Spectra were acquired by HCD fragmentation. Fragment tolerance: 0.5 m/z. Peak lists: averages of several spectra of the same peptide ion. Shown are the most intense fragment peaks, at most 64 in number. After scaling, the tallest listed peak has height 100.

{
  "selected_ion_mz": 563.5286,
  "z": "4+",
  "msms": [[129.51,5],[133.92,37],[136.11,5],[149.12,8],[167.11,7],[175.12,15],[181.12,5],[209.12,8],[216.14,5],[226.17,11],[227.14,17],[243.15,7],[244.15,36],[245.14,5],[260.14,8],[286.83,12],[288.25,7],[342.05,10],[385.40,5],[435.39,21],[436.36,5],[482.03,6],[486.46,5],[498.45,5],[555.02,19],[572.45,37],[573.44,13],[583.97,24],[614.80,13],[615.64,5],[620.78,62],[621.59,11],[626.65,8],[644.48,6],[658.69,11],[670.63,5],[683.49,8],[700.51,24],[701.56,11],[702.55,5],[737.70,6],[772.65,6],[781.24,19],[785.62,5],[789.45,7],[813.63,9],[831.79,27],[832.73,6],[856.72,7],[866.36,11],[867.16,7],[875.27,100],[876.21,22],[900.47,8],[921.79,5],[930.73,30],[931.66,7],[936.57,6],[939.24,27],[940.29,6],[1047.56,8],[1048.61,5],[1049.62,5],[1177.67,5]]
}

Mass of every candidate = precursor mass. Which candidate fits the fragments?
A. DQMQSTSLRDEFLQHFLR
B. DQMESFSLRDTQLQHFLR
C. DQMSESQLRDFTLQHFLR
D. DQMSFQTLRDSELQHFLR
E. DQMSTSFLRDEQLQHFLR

A fits best. How many b and y ions does each candidate match? 17 for A, 10 for B, 10 for C, 11 for D and 10 for E.

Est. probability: 0.99
Marked peaks: y(1) (175.12) | a(2) (216.14) | b(2)-H2O (226.17) | b(2)-NH3 (227.14) | b(2) (244.15) | y(4) 2+ (286.83) | y(2) (288.25) | y(3) (435.39) | y(3) M+1 (436.36) | y(13) 3+ (555.02) | y(4) (572.45) | y(4) M+1 (573.44) | y(14) 3+ (583.97) | y(15) 3+ (626.65) | y(5)-NH3 (683.49) | y(5) (700.51) | y(5) M+1 (701.56) | y(11) 2+ (737.70) | y(12) 2+ (781.24) | y(6) (813.63) | y(13) 2+ or b(14)-H2O 2+ (831.79) | y(14) 2+ (875.27) | y(15) 2+ (939.24) | b(9) (1047.56) | b(9) M+1 (1048.61)